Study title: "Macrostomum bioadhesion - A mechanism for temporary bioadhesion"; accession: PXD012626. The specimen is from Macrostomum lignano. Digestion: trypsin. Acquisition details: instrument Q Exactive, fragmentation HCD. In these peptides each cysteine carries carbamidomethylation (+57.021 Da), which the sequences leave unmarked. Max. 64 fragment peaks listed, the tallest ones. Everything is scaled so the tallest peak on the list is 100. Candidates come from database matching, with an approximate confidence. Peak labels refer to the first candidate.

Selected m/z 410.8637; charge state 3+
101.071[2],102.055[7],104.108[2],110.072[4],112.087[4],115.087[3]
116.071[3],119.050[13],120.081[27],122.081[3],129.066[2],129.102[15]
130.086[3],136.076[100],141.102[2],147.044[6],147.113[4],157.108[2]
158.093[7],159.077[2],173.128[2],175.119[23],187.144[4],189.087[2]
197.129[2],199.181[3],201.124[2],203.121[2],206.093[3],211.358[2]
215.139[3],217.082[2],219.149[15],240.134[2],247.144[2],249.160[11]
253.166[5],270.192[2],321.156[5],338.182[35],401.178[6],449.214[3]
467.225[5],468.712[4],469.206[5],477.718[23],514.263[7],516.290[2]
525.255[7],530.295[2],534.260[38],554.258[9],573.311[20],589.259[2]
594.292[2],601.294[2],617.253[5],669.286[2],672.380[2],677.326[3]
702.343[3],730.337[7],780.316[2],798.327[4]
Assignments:
175.119 y1
338.182 y2
467.225 y3
554.258 y4
669.286 y5
798.327 y6
477.718 y7++
534.260 y8++
677.326 b5
157.108 y1-H2O
158.093 y1-NH3
321.156 y2-NH3
449.214 y3-H2O
780.316 y6-H2O
468.712 y7-H2O++
469.206 y7-NH3++
525.255 y8-H2O++
249.160 a2
189.087 int SE-CO
217.082 int SE
270.192 int IR
401.178 int RED
514.263 int IRED
102.055 imm(E)
112.087 imm(R-NH3)
136.076 imm(Y)
Assignment: YIREDSEYR (confidence 99%)
Elemental formula: C53H79N15O19
Bonds covered: 8 of 8
Precursor neutral mass: 1229.569 Da
Order taken from the database: none